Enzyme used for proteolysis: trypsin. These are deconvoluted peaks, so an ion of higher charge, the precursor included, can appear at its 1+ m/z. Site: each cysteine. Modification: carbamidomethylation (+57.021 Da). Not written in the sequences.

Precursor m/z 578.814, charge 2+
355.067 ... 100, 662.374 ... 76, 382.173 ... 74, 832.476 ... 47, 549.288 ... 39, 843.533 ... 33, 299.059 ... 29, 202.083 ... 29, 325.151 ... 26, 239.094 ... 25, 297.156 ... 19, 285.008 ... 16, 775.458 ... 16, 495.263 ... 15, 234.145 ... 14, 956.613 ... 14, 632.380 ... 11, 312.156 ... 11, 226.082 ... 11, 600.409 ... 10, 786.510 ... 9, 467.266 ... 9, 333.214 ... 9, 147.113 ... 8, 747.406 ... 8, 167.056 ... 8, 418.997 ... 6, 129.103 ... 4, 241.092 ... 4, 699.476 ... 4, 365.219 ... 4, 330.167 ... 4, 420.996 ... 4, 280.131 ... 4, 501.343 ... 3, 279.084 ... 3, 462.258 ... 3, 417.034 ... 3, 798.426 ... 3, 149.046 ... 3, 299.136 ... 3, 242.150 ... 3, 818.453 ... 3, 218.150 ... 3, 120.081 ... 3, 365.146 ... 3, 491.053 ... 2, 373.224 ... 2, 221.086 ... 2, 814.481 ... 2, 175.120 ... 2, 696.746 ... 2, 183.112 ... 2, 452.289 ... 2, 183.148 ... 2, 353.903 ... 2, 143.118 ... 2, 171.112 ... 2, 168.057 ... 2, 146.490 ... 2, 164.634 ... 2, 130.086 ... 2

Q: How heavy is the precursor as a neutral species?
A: The value is 1155.613 Da, the product of (m/z − 1.00728) and 2.

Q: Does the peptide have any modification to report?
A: Yes, report cyclisation to pyroglutamate on the N-terminus.

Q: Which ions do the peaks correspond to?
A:
y1: 147.11
y2: 234.15
y3: 333.21
y4: 462.26
y5: 549.29
y6: 662.37
y7: 775.46
y8: 832.48
b2: 226.08
b3: 325.15
b4: 382.17
b5: 495.26
y1-H2O: 129.10
y1-NH3: 130.09
b4-NH3: 365.15
a3: 297.16
a5: 467.27
internal-GL-CO: 143.12
internal-GL: 171.11
internal-LSE-H2O: 312.16
internal-LSE: 330.17

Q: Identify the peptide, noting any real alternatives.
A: [Gln->pyro-Glu]-QNVGLLSEVSK (99%)

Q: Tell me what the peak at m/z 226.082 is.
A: The annotation at m/z 226.082 is b2, which stands for the first 2 residues (QN), charge 1+.

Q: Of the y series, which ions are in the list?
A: y1, y2, y3, y4, y5, y6, y7 and y8.